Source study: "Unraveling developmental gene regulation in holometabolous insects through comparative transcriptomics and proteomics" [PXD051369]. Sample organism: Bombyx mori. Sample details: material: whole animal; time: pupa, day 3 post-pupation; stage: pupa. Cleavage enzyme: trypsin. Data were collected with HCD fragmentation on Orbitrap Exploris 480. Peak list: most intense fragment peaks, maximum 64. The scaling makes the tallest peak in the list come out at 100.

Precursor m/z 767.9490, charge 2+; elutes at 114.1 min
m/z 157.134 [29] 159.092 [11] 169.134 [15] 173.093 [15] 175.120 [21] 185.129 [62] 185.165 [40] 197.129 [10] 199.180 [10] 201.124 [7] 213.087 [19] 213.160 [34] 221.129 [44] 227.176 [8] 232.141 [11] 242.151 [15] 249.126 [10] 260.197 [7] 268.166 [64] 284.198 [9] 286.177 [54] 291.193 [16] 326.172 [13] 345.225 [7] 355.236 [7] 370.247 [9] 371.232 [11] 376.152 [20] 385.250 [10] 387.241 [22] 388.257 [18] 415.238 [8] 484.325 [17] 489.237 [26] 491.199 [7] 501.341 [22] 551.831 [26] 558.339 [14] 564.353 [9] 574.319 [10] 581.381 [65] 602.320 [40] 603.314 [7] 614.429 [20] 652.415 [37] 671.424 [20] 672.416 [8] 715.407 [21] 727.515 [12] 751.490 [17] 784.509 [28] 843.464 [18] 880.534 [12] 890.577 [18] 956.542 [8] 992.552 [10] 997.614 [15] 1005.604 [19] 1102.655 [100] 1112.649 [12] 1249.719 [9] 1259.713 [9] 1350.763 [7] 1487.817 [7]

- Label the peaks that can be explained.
  260.197: y2 +LK
388.257: y3 +Q
501.341: y4 +I
614.429: y5 +L
727.515: y6 +L
890.577: y7 +Y
1005.604: y8 +D
1102.655: y9 +P
551.831: y9++
1249.719: y10 +F
1350.763: y11 +T
185.129: b2 +LA
286.177: b3 +T
370.247: y3-H2O
371.232: y3-NH3
268.166: b3-H2O
415.238: b4-H2O
157.134: a2
355.236: int. LIQ
376.152: int. PDY
489.237: int. PDYL
602.320: int. PDYLL
715.407: int. PDYLLI

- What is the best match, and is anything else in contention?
  LATFPDYLLIQLK
Reliability: secure, 99%